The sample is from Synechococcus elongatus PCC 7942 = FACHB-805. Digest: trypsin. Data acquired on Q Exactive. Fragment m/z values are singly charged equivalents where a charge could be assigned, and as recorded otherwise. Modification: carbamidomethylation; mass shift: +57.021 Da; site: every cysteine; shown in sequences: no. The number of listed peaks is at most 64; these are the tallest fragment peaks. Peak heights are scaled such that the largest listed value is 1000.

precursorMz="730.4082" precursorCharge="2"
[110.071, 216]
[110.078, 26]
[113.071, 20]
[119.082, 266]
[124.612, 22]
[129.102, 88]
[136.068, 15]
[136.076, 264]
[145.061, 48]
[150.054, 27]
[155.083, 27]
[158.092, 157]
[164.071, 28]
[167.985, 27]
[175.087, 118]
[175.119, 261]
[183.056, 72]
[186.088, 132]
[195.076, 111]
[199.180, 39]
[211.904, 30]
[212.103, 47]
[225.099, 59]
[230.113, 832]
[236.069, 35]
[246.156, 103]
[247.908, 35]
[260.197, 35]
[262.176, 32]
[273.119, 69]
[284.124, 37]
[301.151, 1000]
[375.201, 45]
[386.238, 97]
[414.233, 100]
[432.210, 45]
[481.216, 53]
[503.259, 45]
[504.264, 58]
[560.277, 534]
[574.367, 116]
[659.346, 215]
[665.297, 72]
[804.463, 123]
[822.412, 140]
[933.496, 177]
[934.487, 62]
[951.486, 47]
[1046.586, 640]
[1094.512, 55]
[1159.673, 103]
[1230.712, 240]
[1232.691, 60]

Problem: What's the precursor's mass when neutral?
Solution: Mass (neutral) 1458.802 Da, computed as (m/z − 1.00728) × 2.

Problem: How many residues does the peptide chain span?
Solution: Its length is 13 residues.

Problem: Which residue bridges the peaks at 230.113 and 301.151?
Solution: The residue matching the gap of 71.038 is alanine (A), residue mass 71.037.

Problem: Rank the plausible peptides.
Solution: TQAILETEKGTIR 99%

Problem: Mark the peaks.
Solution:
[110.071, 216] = ?
[110.078, 26] = ?
[113.071, 20] = ?
[119.082, 266] = ?
[124.612, 22] = ?
[129.102, 88] = ?
[136.068, 15] = ?
[136.076, 264] = ?
[145.061, 48] = ?
[150.054, 27] = ?
[155.083, 27] = ?
[158.092, 157] = y1-NH3+
[164.071, 28] = ?
[167.985, 27] = ?
[175.087, 118] = ?
[175.119, 261] = y1+
[183.056, 72] = ?
[186.088, 132] = ?
[195.076, 111] = ?
[199.180, 39] = ?
[211.904, 30] = ?
[212.103, 47] = b2-H2O+
[225.099, 59] = ?
[230.113, 832] = b2+
[236.069, 35] = ?
[246.156, 103] = ?
[247.908, 35] = ?
[260.197, 35] = ?
[262.176, 32] = ?
[273.119, 69] = ?
[284.124, 37] = b3-NH3+
[301.151, 1000] = b3+
[375.201, 45] = ?
[386.238, 97] = a4+
[414.233, 100] = b4+
[432.210, 45] = ?
[481.216, 53] = ?
[503.259, 45] = ?
[504.264, 58] = ?
[560.277, 534] = ?
[574.367, 116] = y5+
[659.346, 215] = ?
[665.297, 72] = ?
[804.463, 123] = y7+
[822.412, 140] = ?
[933.496, 177] = y8+
[934.487, 62] = ?
[951.486, 47] = ?
[1046.586, 640] = y9+
[1094.512, 55] = ?
[1159.673, 103] = y10+
[1230.712, 240] = y11+
[1232.691, 60] = ?

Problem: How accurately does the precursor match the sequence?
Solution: theoretical_mz=730.4094; error=-1.6 ppm.

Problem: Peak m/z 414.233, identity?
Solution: m/z 414.233 is assigned as b4+, that is, the first 4 residues (TQAI), charge 1+.